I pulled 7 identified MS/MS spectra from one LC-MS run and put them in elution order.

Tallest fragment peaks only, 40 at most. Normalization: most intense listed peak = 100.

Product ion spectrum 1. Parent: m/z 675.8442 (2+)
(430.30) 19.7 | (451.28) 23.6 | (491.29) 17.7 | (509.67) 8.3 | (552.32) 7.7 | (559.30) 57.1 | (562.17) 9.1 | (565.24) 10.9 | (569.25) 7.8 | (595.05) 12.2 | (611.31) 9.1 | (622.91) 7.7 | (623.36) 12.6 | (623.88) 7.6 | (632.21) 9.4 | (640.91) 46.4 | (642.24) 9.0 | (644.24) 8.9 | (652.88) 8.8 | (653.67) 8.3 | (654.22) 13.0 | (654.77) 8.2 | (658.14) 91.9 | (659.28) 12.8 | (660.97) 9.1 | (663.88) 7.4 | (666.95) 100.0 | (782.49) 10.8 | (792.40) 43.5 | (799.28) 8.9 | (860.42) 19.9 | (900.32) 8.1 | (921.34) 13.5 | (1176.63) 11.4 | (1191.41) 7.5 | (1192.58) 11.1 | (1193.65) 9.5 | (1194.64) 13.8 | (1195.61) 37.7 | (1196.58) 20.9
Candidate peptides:
1. [TMTpro]-ADADDEGVVR, probability 0.99
Bond coverage: 4 of 9
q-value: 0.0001
Protein's organism: Streptomyces formicae
Peak labels:
- precursor-H2O^2, 666.95
- y5, 559.30
- b5, 792.40
- y8, 860.42
- y4, 430.30
- b2, 491.29
- b6, 921.34
- b9, 1176.63

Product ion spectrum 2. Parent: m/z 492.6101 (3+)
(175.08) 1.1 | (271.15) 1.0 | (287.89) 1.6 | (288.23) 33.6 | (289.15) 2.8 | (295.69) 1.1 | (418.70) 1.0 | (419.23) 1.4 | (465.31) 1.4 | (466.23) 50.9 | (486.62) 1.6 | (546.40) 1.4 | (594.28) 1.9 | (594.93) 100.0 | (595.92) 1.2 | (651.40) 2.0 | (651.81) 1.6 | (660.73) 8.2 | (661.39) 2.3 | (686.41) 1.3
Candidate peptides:
1. [TMTpro]-ERLPEGSDLR, probability 0.90
Bond coverage: 2 of 9
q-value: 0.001
Protein's organism: Streptomyces formicae
Peak labels:
- b8^2, 594.93
- y2, 288.23
- b9^2, 651.40

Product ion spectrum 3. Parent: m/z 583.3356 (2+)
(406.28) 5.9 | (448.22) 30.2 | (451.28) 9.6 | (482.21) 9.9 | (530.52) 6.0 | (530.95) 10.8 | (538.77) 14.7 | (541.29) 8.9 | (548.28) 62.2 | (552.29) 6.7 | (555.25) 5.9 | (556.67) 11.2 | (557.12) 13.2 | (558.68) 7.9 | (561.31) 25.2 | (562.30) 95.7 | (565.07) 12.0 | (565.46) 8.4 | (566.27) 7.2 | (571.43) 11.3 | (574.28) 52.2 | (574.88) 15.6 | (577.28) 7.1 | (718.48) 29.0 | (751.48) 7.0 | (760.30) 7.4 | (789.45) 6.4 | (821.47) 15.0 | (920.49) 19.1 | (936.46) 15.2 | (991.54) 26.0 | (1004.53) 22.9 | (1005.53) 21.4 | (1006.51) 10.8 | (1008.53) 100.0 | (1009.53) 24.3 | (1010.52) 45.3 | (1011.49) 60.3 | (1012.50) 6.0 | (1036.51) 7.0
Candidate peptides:
1. [TMTpro]-TATGWVAR, probability 0.90
Bond coverage: 4 of 7
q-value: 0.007
Protein's organism: Streptomyces formicae
Peak labels:
- precursor-H2O^2, 574.28
- b7, 991.54
- b6, 920.49
- b5, 821.47
- y7, 760.30
- b1, 406.28

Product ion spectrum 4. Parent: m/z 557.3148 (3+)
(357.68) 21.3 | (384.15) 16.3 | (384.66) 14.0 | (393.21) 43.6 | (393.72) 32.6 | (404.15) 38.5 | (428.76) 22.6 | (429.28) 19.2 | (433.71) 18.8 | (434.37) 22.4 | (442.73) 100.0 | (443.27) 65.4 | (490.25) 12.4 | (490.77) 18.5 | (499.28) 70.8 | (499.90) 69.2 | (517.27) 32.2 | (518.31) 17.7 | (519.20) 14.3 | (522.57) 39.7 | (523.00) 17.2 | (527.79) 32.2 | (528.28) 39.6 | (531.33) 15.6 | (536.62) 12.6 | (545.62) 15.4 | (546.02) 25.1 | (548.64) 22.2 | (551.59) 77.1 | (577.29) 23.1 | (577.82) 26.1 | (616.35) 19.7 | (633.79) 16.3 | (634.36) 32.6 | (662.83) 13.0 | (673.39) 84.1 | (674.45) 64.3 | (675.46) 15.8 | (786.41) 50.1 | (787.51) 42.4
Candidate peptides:
1. [TMTpro]-NHGTAVIGVIGGDR, probability 0.99
Bond coverage: 7 of 13
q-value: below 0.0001
Protein's organism: Streptomyces formicae
Peak labels:
- y7, 673.39
- precursor-H2O^3, 551.59
- b7^2, 499.28
- y9^2, 443.27
- y8, 786.41
- y4, 404.15
- y8^2, 393.72
- b10^2, 634.36
- b8^2, 527.79
- y5, 517.27
- b9^2, 577.82
- b4^2, 357.68
- y6, 616.35
- b7-H2O^2, 490.25

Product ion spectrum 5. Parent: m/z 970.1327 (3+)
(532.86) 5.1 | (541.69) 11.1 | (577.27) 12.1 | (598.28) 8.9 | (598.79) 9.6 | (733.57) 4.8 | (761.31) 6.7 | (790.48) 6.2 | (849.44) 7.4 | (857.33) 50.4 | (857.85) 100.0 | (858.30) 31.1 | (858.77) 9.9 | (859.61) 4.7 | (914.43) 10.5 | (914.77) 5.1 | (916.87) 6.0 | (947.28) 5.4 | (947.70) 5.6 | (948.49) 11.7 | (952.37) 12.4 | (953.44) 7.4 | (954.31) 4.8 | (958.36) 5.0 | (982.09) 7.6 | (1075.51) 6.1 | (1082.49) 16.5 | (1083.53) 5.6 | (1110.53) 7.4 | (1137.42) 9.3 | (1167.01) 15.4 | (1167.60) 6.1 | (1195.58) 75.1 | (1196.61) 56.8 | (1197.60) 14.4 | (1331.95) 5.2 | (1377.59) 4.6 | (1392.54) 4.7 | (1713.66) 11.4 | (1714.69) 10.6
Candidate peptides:
1. [TMTpro]-GIEEGYELPPGADDDVWALSDAER, probability 0.90
Bond coverage: 7 of 23
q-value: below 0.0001
Protein's organism: Streptomyces formicae
Peak labels:
- y16^2, 857.85
- b8, 1195.58
- b8 13C, 1196.61
- b7, 1082.49
- b19^2, 1167.01
- y5, 577.27
- y16, 1713.66
- b7^2, 541.69
- y16 13C, 1714.69
- y17^2, 914.43
- b8^2, 598.79
- b18^2, 1110.53
- y7, 761.31
- b5, 790.48
- a8, 1167.60
- b7 13C, 1083.53
- y8, 947.28

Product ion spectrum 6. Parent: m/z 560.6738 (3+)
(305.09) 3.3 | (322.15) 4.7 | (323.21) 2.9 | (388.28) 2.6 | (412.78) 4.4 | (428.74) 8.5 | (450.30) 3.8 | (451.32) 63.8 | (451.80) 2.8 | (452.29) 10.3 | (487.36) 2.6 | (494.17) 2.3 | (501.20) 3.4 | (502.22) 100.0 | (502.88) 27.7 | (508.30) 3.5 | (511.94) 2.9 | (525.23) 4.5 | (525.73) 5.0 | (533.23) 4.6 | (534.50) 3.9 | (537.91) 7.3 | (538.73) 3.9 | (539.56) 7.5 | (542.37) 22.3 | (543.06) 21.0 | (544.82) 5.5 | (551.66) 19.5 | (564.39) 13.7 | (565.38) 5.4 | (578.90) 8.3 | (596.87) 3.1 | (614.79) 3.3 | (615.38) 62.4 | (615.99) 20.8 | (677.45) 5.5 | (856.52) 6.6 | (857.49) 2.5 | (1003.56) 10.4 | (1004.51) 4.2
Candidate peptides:
1. [TMTpro]-IFYGAM[Oxidation]LLK[TMTpro], probability 0.99
Bond coverage: 4 of 8
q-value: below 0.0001
Protein's organism: Streptomyces formicae
Peak labels:
- b6^2, 502.22
- y1, 451.32
- b8^2, 615.38
- y2, 564.39
- b6, 1003.56
- b5^2, 428.74
- b5, 856.52
- y3, 677.45
- y4^2, 412.78
- b6 13C, 1004.51
- b5 13C, 857.49

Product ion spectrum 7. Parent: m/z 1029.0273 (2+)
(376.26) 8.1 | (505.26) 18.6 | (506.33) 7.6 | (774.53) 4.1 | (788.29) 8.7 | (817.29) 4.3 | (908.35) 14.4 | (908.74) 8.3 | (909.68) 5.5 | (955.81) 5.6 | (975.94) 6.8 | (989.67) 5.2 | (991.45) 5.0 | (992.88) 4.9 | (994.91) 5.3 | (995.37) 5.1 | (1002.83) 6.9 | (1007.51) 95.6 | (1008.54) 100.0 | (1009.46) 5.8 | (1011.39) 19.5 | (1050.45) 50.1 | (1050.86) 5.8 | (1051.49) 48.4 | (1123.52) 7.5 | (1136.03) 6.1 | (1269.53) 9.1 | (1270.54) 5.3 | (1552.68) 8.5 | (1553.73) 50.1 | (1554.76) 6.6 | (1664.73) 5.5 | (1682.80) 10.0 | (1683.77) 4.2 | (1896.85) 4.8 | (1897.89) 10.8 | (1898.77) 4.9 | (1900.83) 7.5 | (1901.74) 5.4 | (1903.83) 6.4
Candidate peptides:
1. [TMTpro]-AEPWFDPAGFFLAER, probability 0.90
Bond coverage: 5 of 14
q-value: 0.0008
Protein's organism: Streptomyces formicae
Peak labels:
- y9, 1007.51
- b6, 1050.45
- b2, 505.26
- b12, 1682.80
- y11, 1269.53
- b4, 788.29
- y13, 1552.68
- b1, 376.26
- b2 13C, 506.33
- y11 13C, 1270.54
- b12 13C, 1683.77

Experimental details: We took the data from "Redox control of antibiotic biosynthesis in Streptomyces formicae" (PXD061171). This one is from Streptomyces formicae. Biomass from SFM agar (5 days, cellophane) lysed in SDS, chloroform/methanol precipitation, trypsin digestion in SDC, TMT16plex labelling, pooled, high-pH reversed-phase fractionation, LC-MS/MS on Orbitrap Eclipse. Recorded for this sample: material: whole-cell biomass; medium: SFM agar; time: 5 days growth. For digestion, trypsin was used. The fragmentation method was CID, and the measurements were made on Orbitrap Eclipse. MS2 resolution: low (0.5 m/z tolerance).